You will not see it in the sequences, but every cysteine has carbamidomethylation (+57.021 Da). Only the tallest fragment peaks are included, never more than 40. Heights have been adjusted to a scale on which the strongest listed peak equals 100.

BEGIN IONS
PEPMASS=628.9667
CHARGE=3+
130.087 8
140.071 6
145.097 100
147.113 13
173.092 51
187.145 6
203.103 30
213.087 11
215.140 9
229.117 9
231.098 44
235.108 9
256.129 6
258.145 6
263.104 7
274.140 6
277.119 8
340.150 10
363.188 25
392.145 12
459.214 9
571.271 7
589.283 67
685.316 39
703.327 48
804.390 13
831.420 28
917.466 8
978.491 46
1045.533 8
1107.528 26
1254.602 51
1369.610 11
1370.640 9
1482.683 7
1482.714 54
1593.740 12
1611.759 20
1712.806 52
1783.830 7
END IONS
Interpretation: TATEIDFEFKNPESEK
Probability: 99%
Next best: none
Modifications: none
Chemical formula: C83H125N19O31
Monoisotopic mass: 1883.8789 Da
Precursor error: -0.3 ppm
Matched intensity: 89%
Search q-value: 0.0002
From protein: Biotin carboxylase (SMACR_09567, A0A8S8ZG96)
Location: 420-435
Measured neutral mass: 1883.878 Da
Order not fixed by the main ion series: P12-E13, S14-E15
Interpreted peaks:
y1	147.11
y3	363.19
y5	589.28
y6	703.33
y7	831.42
y8	978.49
y9	1107.53
y10	1254.60
y11(2+)	685.32
y12	1482.71
y13	1611.76
y14	1712.81
y15	1783.83
b2	173.09
b3	274.14
y1-17	130.09
y2-18	258.15
y5-18	571.27
y13-18	1593.74
b3-18	256.13
a2	145.10
internal TE-28	203.10
internal TE-18	213.09
internal ID	229.12
internal TE	231.10
internal DF-28	235.11
internal DF	263.10
internal FE	277.12
internal DFE	392.15

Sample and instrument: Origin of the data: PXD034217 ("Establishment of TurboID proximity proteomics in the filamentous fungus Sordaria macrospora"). The analysed material came from Sordaria macrospora. The sample: material: mycelium; medium: Sordaria Westergaard's medium with 50 nM biotin and 40 mg/L arginine; time: 4 days growth; treatment: biotin boost 10 µM, 30 min; extract: biotin affinity purification (Strep-Tactin). The digest was prepared with trypsin. Acquired on Q Exactive HF. The software merged each recognised isotope cluster into one peak at charge 1.